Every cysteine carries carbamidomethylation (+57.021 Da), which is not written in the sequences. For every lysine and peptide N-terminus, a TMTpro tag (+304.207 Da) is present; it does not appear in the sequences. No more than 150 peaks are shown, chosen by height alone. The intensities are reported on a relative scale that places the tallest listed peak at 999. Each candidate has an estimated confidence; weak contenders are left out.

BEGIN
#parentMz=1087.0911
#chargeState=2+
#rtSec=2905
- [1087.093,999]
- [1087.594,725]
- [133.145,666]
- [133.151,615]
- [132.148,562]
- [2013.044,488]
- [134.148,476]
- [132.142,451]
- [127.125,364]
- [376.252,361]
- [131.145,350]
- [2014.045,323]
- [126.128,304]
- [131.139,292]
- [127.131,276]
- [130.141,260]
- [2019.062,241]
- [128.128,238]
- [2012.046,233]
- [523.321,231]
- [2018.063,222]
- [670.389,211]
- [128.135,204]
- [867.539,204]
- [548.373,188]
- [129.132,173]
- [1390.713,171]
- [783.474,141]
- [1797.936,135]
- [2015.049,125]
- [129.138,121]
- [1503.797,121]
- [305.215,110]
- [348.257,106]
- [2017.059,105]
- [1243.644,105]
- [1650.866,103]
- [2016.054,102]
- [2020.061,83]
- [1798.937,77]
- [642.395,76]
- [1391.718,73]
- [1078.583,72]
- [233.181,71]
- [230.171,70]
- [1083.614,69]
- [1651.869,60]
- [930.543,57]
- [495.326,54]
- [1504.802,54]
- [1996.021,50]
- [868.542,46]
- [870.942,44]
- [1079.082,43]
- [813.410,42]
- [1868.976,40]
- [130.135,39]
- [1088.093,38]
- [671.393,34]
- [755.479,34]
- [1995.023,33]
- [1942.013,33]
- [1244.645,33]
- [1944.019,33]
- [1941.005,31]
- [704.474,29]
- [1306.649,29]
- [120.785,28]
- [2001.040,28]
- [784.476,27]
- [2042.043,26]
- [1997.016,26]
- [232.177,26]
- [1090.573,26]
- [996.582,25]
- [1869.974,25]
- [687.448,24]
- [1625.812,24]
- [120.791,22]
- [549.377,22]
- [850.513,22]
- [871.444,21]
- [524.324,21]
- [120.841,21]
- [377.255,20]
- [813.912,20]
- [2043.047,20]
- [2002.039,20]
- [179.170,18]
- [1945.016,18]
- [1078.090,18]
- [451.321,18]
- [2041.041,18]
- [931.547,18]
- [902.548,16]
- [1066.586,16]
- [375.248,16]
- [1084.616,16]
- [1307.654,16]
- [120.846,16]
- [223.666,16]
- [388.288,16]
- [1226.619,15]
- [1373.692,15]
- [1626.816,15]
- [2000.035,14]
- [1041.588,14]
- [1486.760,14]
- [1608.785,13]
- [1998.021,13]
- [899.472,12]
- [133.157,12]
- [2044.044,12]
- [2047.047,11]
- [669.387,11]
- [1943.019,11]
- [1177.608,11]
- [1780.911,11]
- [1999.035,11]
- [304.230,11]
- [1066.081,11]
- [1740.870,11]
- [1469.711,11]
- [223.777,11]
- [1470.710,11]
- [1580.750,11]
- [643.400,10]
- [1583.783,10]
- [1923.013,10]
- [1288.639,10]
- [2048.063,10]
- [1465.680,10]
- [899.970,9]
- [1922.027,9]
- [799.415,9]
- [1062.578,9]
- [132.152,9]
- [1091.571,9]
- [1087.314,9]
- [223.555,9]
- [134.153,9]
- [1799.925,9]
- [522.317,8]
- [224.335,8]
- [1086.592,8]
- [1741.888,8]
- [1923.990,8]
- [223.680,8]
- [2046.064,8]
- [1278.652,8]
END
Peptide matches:
1) AFFLFCSEYRPK: 99%
Elemental formula: C91[13C]14H155N19[15N]4O24S; Precursor mass error: -0.5 ppm; Share of listed intensity explained: 78%; Cleavage: one end was not made by the enzyme
Ion assignments:
ion	m/z
tag reporter	126.128
tag reporter	127.125
tag reporter	127.131
tag reporter	128.128
tag reporter	128.135
tag reporter	129.132
tag reporter	129.138
tag reporter	130.135
tag reporter	130.141
tag reporter	131.139
tag reporter	131.145
tag reporter	132.142
tag reporter	132.148
tag reporter	132.152
tag reporter	133.145
tag reporter	133.151
tag reporter	133.157
tag reporter	134.148
tag reporter	134.153
whole tag	305.215
a(1)	348.257
b(1)	376.252
b(1) M+1	377.255
y(1)	451.321
a(2)	495.326
b(2)	523.321
b(2) M+1	524.324
y(2)	548.373
y(2) M+1	549.377
a(3)	642.395
a(3) M+1	643.400
b(3)	670.389
b(3) M+1	671.393
y(3)-NH3	687.448
y(3)	704.474
a(4)	755.479
b(4)	783.474
b(4) M+1	784.476
b(10)^2+	813.410
b(10)^2+ M+1	813.912
y(4)-NH3	850.513
y(4)	867.539
y(4) M+1	868.542
y(11)^2+	899.472
y(11)^2+ M+1	899.970
a(5)	902.548
b(5)	930.543
b(5) M+1	931.547
y(5)	996.582
a(6)	1062.578
y(6)-NH3	1066.586
parent-H2O^2+	1078.090
parent-NH3^2+	1078.583
parent-NH3^2+ M+1	1079.082
y(6)	1083.614
y(6) M+1	1084.616
parent^2+	1087.093
parent^2+ M+1	1087.594
parent^2+ M+2	1088.093
b(6)	1090.573
b(6) M+1	1091.571
b(7)	1177.608
y(7)-NH3	1226.619
y(7)	1243.644
y(7) M+1	1244.645
a(8)	1278.652
b(8)-H2O	1288.639
b(8)	1306.649
b(8) M+1	1307.654
y(8)-NH3	1373.692
y(8)	1390.713
y(8) M+1	1391.718
b(9)	1469.711
b(9) M+1	1470.710
y(9)-NH3	1486.760
y(9)	1503.797
y(9) M+1	1504.802
b(10)-NH3	1608.785
b(10)	1625.812
b(10) M+1	1626.816
y(10)	1650.866
y(10) M+1	1651.869
y(11)-NH3	1780.911
y(11)	1797.936
y(11) M+1	1798.937
y(11) M+2	1799.925

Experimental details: The sample material stems from Homo sapiens. Sample details: material: cells; health: childhood B cell precursor acute lymphoblastic leukemia; extract: soluble protein after heat treatment; fraction: 56. Protease: trypsin. These are HCD spectra acquired on Q Exactive HF.